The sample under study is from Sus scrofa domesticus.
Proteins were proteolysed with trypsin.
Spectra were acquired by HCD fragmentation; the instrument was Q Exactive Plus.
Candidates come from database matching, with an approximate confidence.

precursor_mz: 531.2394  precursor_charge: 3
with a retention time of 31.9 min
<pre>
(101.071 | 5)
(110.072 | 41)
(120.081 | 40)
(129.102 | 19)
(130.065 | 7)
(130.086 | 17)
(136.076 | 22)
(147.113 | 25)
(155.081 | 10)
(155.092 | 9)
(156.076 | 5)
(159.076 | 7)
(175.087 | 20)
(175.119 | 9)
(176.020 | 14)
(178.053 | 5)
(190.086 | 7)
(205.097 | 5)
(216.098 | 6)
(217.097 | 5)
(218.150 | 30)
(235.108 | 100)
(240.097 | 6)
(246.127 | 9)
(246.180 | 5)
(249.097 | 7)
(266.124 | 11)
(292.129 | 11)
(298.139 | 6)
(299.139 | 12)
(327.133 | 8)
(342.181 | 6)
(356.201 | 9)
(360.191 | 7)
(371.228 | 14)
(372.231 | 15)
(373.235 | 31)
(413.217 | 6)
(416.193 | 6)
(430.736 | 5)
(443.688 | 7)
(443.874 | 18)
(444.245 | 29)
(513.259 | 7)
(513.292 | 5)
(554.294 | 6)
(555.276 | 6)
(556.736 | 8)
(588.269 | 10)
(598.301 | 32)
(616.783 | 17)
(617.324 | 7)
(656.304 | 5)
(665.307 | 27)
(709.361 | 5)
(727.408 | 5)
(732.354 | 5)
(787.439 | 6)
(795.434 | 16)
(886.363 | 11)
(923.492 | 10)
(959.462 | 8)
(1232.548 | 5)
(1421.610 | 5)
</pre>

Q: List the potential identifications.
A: DFPGSESYHQPEAK
Confidence: confident, 99%

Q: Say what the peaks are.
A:
ion	m/z
imm Q	101.071
imm H	110.072
imm F	120.081
y1-H2O+	129.102
y1-NH3+	130.086
imm Y	136.076
y1+	147.113
internal PG	155.081
y2+	218.150
a2+	235.108
internal HQ	266.124
internal PEA	298.139
y12+++	443.874
y4+	444.245
y5-H2O+	554.294
y5-NH3+	555.276
y10++	588.269
y11++	616.783
y12-H2O++	656.304
y12++	665.307
y6+	709.361
y8+	959.462
y11+	1232.548